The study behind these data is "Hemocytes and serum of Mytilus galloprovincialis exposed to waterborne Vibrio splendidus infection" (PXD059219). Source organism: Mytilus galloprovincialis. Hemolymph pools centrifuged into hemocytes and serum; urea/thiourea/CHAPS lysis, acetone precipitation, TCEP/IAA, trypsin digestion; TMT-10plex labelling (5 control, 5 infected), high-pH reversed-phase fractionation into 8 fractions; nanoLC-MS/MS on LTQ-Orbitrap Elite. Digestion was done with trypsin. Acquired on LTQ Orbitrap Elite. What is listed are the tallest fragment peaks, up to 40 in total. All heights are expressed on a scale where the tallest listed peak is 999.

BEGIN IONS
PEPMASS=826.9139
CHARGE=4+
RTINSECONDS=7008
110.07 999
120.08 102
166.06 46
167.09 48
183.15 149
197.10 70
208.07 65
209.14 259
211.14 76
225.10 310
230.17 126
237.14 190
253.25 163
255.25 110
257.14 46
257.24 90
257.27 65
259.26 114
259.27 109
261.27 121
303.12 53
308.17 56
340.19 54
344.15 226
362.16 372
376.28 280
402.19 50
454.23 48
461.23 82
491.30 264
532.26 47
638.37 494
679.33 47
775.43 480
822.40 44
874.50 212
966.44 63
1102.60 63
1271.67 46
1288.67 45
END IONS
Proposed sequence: SHHVAFSAELTHPIENM[Oxidation]VADEVVHFDK[TMT6plex] 75%; alternatively SHHVAFSAELTHP[Oxidation]IENMVADEVVHFDK[TMT6plex] 25%
Localization is not certain.
From protein: C1q domain-containing protein (MGAL_10B068460, A0A8B6BRR3)
Position in protein: 100-126
Matched peaks under the best match: 376.28 (y1); 491.30 (y2); 638.37 (y3); 775.43 (y4); 874.50 (y5); 1102.60 (y7); 1288.67 (y9); 225.10 (b2); 362.16 (b3); 461.23 (b4); 532.26 (b5); 679.33 (b6); 966.44 (b9); 344.15 (b3-H2O); 197.10 (a2); 822.40 (precursor-H2O(4+)); 183.15 (internal-PI-CO); 209.14 (internal-HV-CO); 211.14 (internal-PI); 237.14 (internal-HV); 308.17 (internal-HVA); 340.19 (internal-PIE); 454.23 (internal-PIEN); 110.07 (immonium H); 120.08 (immonium F); 230.17 (tag ion)